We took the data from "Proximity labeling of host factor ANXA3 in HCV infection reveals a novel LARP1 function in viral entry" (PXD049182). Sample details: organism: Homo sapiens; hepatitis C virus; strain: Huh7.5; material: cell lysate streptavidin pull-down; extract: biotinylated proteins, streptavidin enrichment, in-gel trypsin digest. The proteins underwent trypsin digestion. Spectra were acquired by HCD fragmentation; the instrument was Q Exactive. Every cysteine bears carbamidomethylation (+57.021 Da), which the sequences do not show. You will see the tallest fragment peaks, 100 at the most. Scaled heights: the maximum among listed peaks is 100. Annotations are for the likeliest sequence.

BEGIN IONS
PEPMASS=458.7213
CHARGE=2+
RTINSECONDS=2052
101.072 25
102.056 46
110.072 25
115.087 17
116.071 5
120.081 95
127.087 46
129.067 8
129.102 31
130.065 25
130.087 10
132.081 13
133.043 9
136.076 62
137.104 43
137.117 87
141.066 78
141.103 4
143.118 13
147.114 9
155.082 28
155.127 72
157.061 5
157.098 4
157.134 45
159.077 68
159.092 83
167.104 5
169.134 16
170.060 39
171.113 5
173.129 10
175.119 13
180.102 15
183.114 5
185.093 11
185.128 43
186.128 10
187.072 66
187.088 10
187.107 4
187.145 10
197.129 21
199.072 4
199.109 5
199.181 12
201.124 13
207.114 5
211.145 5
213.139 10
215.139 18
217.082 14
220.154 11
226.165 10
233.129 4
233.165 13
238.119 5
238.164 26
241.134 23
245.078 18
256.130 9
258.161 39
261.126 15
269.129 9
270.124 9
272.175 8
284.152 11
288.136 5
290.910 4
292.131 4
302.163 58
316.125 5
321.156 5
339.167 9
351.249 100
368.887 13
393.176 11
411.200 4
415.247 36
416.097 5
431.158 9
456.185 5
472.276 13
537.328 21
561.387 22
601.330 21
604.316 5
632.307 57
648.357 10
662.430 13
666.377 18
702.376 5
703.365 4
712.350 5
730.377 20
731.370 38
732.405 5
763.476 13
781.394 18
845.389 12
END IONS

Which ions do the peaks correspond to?
155.127 y1 +K(+8), 302.163 y2 +M(ox), 415.247 y3 +L, 601.330 y4 +W, 730.377 y5 +E, 845.389 y6 +D, 187.072 b2 +AD, 137.117 y1-H2O, 238.164 y2-CH4SO, 284.152 y2-H2O, 351.249 y3-CH4SO, 537.328 y4-CH4SO, 666.377 y5-CH4SO, 781.394 y6-CH4SO, 159.077 a2, 431.158 int. DEW, 102.056 immonium E, 159.092 immonium W

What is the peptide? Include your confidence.
ADEWLM(ox)K(+8), firm